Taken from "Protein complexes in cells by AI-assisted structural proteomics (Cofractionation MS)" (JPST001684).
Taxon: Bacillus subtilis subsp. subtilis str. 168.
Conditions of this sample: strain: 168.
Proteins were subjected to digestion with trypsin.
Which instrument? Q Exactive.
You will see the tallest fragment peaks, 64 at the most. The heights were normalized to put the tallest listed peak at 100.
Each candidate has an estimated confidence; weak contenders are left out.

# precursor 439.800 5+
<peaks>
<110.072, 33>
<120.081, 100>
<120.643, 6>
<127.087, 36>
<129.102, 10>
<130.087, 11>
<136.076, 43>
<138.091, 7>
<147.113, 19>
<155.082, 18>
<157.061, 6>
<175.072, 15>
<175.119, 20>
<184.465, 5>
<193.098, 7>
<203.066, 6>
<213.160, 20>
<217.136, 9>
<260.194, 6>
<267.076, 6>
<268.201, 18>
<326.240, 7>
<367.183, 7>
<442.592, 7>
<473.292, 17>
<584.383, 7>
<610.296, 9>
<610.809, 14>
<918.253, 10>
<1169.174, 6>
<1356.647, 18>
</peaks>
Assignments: 175.119 (y_1), 610.296 (y_10 2+), 1356.647 (y_11), 155.082 (b_2), 127.087 (a_2), 175.072 (DS-CO internal), 203.066 (DS internal), 110.072 (H immonium), 120.081 (F immonium), 136.076 (Y immonium)
Top hit: GPDSDGYFHDEHVGFGFRR (confidence 60%); alternatively another sequence or form (confidence 40%)
Observed mass: 2193.964 Da